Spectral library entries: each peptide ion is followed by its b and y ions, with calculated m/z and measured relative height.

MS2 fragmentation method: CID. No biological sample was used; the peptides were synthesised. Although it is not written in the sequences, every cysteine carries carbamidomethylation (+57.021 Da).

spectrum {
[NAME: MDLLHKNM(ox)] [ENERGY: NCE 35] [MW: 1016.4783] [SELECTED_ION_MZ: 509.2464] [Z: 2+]
166.053  11 = y1
247.075  28 = b2
273.129  15 = y4++
280.096  14 = y2
329.671  9 = y5++
360.159  69 = b3
369.702  1 = b6++
386.213  88 = y6++
408.191  41 = y3
426.723  15 = b7++
443.726  41 = y7++
473.243  16 = b4
545.250  100 = y4
610.302  24 = b5
658.334  41 = y5
738.397  15 = b6
771.418  15 = y6
852.440  15 = b7
886.445  8 = y7
}

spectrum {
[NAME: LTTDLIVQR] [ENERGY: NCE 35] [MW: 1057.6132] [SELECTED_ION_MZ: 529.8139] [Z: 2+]
175.119  7 = y1
215.139  26 = b2
303.178  25 = y2
402.246  78 = y3
422.748  16 = y7++
431.214  15 = b4
473.272  7 = y8++
515.330  61 = y4
544.298  19 = b5
628.414  24 = y5
657.382  32 = b6
743.441  21 = y6
756.450  12 = b7
844.489  100 = y7
884.509  9 = b8
945.536  7 = y8
}

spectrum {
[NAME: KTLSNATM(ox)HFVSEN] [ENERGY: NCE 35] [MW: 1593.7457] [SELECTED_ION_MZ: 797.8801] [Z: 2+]
343.234  2 = b3
349.135  7 = y3
430.266  3 = b4
448.204  4 = y4
500.748  8 = b9++
526.229  1 = y9++
544.309  3 = b5
574.282  29 = b10++
583.251  5 = y10++
595.272  8 = y5
615.346  15 = b6
623.816  63 = b11++
626.767  5 = y11++
667.332  19 = b12++
683.309  18 = y12++
716.394  6 = b7
732.331  100 = y6
863.429  8 = b8
879.367  3 = y7
980.414  4 = y8
1000.488  13 = b9
1051.451  6 = y9
1147.556  15 = b10
1165.494  4 = y10
1246.625  21 = b11
1252.526  6 = y11
1333.657  4 = b12
1365.610  4 = y12
1466.658  5 = y13
}

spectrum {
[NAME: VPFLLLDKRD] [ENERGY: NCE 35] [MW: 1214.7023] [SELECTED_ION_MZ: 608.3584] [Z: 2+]
197.128  4 = b2
290.146  4 = y2
344.197  6 = b3
380.222  3 = y6++
418.241  71 = y3
436.764  4 = y7++
457.281  9 = b4
510.298  23 = y8++
533.268  17 = y4
541.840  18 = b9++
558.824  100 = y9++
570.365  11 = b5
646.352  22 = y5
683.449  6 = b6
759.436  26 = y6
798.476  43 = b7
872.520  13 = y7
926.571  2 = b8
1019.588  14 = y8
1116.641  2 = y9
}

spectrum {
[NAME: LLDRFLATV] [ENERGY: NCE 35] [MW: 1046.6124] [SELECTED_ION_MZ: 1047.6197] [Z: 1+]
498.303  15 = b4
645.372  5 = b5
706.425  100 = y6
758.456  9 = b6
821.452  7 = y7
829.493  14 = b7
930.541  20 = b8
934.536  2 = y8
}

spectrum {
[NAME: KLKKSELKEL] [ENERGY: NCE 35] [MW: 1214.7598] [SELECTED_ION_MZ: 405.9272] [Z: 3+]
132.102  6 = y1
242.186  6 = b2
249.692  12 = b4++
357.729  31 = b6++
389.239  12 = y3
423.750  6 = y7++
478.319  31 = b8++
487.798  38 = y8++
502.324  12 = y4
542.840  69 = b9++
544.340  100 = y9++
718.398  6 = y6
}

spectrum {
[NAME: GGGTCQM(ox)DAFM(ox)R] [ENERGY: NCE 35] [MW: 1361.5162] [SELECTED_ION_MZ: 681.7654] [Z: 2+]
273.119  6 = b4
322.154  35 = y2
433.150  12 = b5
469.223  88 = y3
540.260  65 = y4
545.709  65 = y8++
561.209  12 = b6
596.233  47 = y9++
624.744  47 = y10++
653.255  12 = y11++
655.287  100 = y5
708.244  12 = b7
802.322  82 = y6
823.271  35 = b8
894.308  29 = b9
930.381  71 = y7
1041.376  18 = b10
1090.411  35 = y8
1188.412  24 = b11
}

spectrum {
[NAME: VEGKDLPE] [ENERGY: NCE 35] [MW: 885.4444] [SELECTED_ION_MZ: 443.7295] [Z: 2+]
229.118  37 = b2
245.113  30 = y2
358.197  3 = y3
370.203  11 = b7++
394.195  4 = y7++
414.235  4 = b4
529.262  4 = b5
601.319  1 = y5
642.346  27 = b6
658.341  100 = y6
787.383  13 = y7
}

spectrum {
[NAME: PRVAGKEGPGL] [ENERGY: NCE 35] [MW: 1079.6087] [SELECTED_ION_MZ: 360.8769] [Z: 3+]
132.102  10 = y1
177.118  1 = b3++
189.123  6 = y2
212.637  6 = b4++
254.161  7 = b2
286.176  3 = y3
305.195  6 = b6++
329.182  2 = y7++
343.198  5 = y4
353.230  5 = b3
369.716  2 = b7++
398.227  5 = b8++
414.235  1 = y9++
424.267  10 = b4
446.754  12 = b9++
472.240  1 = y5
475.264  100 = b10++
481.288  4 = b5
492.285  6 = y10++
600.335  2 = y6
657.357  9 = y7
}

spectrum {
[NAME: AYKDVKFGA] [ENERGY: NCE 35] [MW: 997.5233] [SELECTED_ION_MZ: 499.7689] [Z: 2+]
235.108  6 = b2
294.145  8 = y3
363.203  5 = b3
382.719  100 = y7++
422.240  20 = y4
426.734  23 = b7++
455.245  25 = b8++
464.250  32 = y8++
478.230  22 = b4
521.308  27 = y5
577.298  17 = b5
636.335  71 = y6
705.393  14 = b6
764.430  41 = y7
852.461  4 = b7
909.483  1 = b8
}

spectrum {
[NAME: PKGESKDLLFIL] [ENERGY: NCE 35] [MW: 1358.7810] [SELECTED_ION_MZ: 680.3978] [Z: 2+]
226.155  1 = b2
245.186  2 = y2
412.219  1 = b4
484.774  5 = b9++
558.308  28 = b10++
614.850  100 = b11++
627.346  2 = b6
631.871  3 = y11++
742.373  2 = b7
855.457  3 = b8
948.576  2 = y8
968.541  13 = b9
1115.609  9 = b10
1134.641  6 = y10
}

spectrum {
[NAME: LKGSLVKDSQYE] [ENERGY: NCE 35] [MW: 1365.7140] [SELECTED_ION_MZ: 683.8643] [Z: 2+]
242.186  10 = b2
299.208  2 = b3
311.124  29 = y2
385.172  1 = y6++
386.240  6 = b4
421.261  4 = b8++
439.182  4 = y3
464.777  2 = b9++
491.248  2 = y8++
499.324  9 = b5
526.214  7 = y4
528.806  11 = b10++
534.764  2 = y9++
563.275  4 = y10++
598.392  38 = b6
610.338  100 = b11++
627.322  37 = y11++
641.241  7 = y5
726.487  16 = b7
769.336  36 = y6
841.514  16 = b8
868.405  30 = y7
928.546  7 = b9
981.489  11 = y8
1056.605  38 = b10
1068.521  10 = y9
1125.542  75 = y10
1219.668  5 = b11
}

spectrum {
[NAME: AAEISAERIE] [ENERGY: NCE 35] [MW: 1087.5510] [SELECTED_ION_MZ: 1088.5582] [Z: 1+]
385.208  2 = b4
417.246  21 = y3
472.240  4 = b5
543.277  3 = b6
617.325  7 = y5
672.320  6 = b7
704.357  5 = y6
817.441  91 = y7
828.421  100 = b8
941.505  54 = b9
946.484  4 = y8
1017.521  3 = y9
}